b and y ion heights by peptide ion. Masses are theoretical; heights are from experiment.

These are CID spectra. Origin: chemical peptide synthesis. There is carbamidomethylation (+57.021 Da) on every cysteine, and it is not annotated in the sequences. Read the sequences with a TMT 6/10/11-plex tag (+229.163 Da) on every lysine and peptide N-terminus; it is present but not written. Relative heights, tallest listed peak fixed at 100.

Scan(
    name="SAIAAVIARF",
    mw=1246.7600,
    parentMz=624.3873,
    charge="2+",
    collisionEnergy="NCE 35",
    data=[(317.202,21,"b1"),(322.187,11,"y2"),(388.239,36,"b2"),(393.224,6,"y3"),(430.771,3,"y8++"),(466.290,1,"y9++"),(501.323,40,"b3"),(506.309,11,"y4"),(541.848,100,"b9++"),(572.361,35,"b4"),(605.377,14,"y5"),(643.398,67,"b5"),(676.414,20,"y6"),(742.466,95,"b6"),(747.451,57,"y7"),(855.550,42,"b7"),(860.535,34,"y8"),(926.587,20,"b8"),(931.572,33,"y9"),(1082.688,1,"b9")]
)

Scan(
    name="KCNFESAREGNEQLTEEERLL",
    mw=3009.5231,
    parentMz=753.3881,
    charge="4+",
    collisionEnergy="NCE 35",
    data=[(294.218,3,"b1++"),(374.233,3,"b2++"),(401.287,17,"y3"),(431.254,15,"b3++"),(484.599,7,"b8+++"),(501.777,2,"y8++"),(504.789,10,"b4++"),(527.613,8,"b9+++"),(530.330,59,"y4"),(546.621,5,"b10+++"),(569.310,24,"b5++"),(572.623,2,"y14+++"),(584.635,15,"b11+++"),(587.428,5,"b1"),(596.302,2,"y15+++"),(612.826,12,"b6++"),(625.313,3,"y16+++"),(627.649,85,"b12+++"),(630.328,2,"y10++"),(648.345,17,"b7++"),(659.372,36,"y5"),(668.327,2,"y17+++"),(670.335,100,"b13+++"),(687.349,14,"y11++"),(708.030,54,"b14+++"),(715.860,8,"y12++"),(717.350,15,"y18+++"),(726.395,19,"b8++"),(741.712,5,"b15+++"),(780.381,3,"y13++"),(784.727,66,"b16+++"),(788.415,20,"y6"),(790.916,5,"b9++"),(819.427,5,"b10++"),(827.741,44,"b17+++"),(858.432,5,"y14++"),(861.502,7,"b3"),(870.755,36,"b18+++"),(876.449,24,"b11++"),(889.463,49,"y7"),(893.950,3,"y15++"),(922.789,8,"b19+++"),(937.466,29,"y16++"),(940.970,27,"b12++"),(1001.987,5,"y17++"),(1002.547,31,"y8"),(1004.999,22,"b13++"),(1061.541,22,"b14++"),(1075.522,12,"y18++"),(1112.065,3,"b15++"),(1130.605,15,"y9"),(1132.543,8,"y19++"),(1137.613,2,"b5"),(1176.586,7,"b16++"),(1212.558,8,"y20++"),(1241.108,5,"b17++"),(1259.648,3,"y10"),(1430.712,3,"y12")]
)

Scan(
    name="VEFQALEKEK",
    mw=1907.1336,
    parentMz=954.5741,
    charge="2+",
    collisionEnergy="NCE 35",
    data=[(329.239,17,"b1"),(376.276,32,"y1"),(458.281,53,"b2"),(505.318,19,"y2"),(552.855,3,"y5++"),(588.374,11,"y6++"),(605.350,27,"b3"),(652.403,4,"y7++"),(702.419,20,"b8++"),(725.937,50,"y8++"),(733.408,62,"b4"),(766.940,46,"b9++"),(790.458,31,"y9++"),(804.445,55,"b5"),(862.576,100,"y3"),(917.529,44,"b6"),(991.619,46,"y4"),(1046.572,62,"b7"),(1104.703,47,"y5"),(1175.740,65,"y6"),(1303.799,23,"y7"),(1403.830,21,"b8"),(1450.867,40,"y8"),(1532.872,46,"b9"),(1579.910,36,"y9")]
)

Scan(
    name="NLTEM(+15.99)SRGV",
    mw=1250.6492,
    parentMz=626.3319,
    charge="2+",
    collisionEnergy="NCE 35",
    data=[(331.209,6,"y3"),(344.213,31,"b1"),(418.241,9,"y4"),(454.729,1,"y8++"),(457.297,34,"b2"),(539.282,78,"b7++"),(558.345,55,"b3"),(565.276,48,"y5"),(567.792,26,"b8++"),(687.387,100,"b4"),(694.319,9,"y6"),(795.367,28,"y7"),(834.423,27,"b5"),(908.451,24,"y8"),(921.455,12,"b6"),(1077.556,2,"b7")]
)

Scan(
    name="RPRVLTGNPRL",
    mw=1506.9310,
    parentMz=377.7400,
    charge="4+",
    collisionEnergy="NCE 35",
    data=[(193.132,17,"y3++"),(193.639,33,"b1++"),(246.836,8,"b4+++"),(284.531,8,"b5+++"),(288.203,8,"y2"),(318.213,8,"b6+++"),(320.216,8,"b3++"),(337.220,42,"b7+++"),(369.750,67,"b4++"),(385.256,100,"y3"),(386.271,25,"b1"),(459.619,25,"b10+++"),(483.324,17,"b2"),(499.299,17,"y4"),(505.327,58,"b7++"),(556.320,17,"y5"),(561.841,17,"y10++"),(562.349,67,"b8++")]
)

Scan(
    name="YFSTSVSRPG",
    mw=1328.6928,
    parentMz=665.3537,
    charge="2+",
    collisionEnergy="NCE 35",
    data=[(393.234,15,"b1"),(416.225,3,"y4"),(515.294,2,"y5"),(540.302,9,"b2"),(579.311,100,"b8++"),(602.326,4,"y6"),(627.334,8,"b3"),(703.373,5,"y7"),(728.382,4,"b4"),(790.405,12,"y8"),(815.414,8,"b5"),(914.482,9,"b6"),(937.474,25,"y9"),(1001.514,8,"b7"),(1157.615,1,"b8")]
)